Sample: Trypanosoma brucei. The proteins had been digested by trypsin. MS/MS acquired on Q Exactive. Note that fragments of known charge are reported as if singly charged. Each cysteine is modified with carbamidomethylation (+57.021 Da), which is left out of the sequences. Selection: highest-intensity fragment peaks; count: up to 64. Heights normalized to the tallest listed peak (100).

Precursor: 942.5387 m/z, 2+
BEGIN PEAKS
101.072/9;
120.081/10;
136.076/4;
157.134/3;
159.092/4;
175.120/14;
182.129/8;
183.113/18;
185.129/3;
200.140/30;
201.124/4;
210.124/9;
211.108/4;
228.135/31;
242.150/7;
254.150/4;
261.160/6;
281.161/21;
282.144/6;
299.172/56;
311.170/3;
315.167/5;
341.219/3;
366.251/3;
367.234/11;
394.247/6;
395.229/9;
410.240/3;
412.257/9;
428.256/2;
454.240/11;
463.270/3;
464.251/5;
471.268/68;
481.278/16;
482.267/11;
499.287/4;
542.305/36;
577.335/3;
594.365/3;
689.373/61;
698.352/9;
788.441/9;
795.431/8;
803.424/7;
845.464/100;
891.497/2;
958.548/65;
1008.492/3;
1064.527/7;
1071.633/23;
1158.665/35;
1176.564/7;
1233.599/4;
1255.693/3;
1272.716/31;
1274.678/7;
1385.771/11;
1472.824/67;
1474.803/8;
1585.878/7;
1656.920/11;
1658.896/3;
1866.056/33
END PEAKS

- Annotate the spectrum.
  y1 = 175.120, y4 = 471.268, y5 = 542.305, y6 = 689.373, y7 = 788.441, y8 = 845.464, y9 = 958.548, y10 = 1071.633, y11 = 1158.665, y12 = 1272.716, y14 = 1472.824, b2 = 228.135, b3 = 299.172, b4 = 412.257, b5 = 499.287, y4-NH3 = 454.240, b2-H2O = 210.124, b2-NH3 = 211.108, b3-H2O = 281.161, b3-NH3 = 282.144, b4-H2O = 394.247, b4-NH3 = 395.229, b5-H2O = 481.278, b5-NH3 = 482.267, b6-H2O = 594.365, b8-H2O = 795.431, a1 = 101.072, a2 = 200.140, internal AI-CO = 157.134, internal IS-H2O = 183.113, internal AI = 185.129, internal IS = 201.124, internal SLN = 315.167, imm F = 120.081

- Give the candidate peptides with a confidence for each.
  QVAISLNSLLGVFAPAQR [high, 99%]

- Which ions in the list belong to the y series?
  y1, y4, y5, y6, y7, y8, y9, y10, y11, y12 and y14.